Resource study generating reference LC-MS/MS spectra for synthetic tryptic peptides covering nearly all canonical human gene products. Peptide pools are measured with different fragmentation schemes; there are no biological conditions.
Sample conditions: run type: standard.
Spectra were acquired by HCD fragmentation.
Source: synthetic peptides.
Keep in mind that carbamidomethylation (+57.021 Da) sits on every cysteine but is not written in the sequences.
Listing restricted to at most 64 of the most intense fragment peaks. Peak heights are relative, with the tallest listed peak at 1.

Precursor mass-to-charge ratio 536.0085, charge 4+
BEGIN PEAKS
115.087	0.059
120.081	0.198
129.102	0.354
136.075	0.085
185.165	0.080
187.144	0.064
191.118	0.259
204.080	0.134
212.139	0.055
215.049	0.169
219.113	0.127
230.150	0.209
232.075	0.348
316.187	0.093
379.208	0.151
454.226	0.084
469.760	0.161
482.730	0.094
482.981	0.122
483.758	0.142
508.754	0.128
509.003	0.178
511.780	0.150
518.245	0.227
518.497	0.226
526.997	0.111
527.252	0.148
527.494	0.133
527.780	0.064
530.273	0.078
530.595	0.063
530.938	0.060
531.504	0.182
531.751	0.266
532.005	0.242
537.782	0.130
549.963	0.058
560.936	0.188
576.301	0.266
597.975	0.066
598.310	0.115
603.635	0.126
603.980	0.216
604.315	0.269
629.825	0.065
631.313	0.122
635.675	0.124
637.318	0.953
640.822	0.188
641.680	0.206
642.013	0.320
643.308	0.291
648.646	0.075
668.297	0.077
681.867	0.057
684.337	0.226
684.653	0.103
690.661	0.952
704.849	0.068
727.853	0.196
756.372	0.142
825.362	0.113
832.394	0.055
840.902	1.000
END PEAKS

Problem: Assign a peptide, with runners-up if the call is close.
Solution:
1) ACTKPESSEERPYNLGFR (confident)

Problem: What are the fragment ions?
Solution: 379.208 (y3 +GFR), 511.780 (y8 2+), 576.301 (y9 2+ +E), 640.822 (y10 2+ +E), 684.337 (y11 2+ +S), 727.853 (y12 2+ +S), 840.902 (y14 2+ +PE), 560.936 (y14 3+), 603.635 (y15 3+ +K), 637.318 (y16 3+ +T), 690.661 (y17 3+ +C), 518.245 (y17 4+), 232.075 (b2 +AC), 825.362 (b14 2+), 832.394 (y14-NH3 2+), 204.080 (a2), 531.504 (p-H2O 4+), 531.751 (p-NH3 4+), 212.139 (internal TK-H2O), 230.150 (internal TK), 120.081 (imm F), 136.075 (imm Y), 518.497 (y17 4+ 13C), 532.005 (p-NH3 4+ 13C)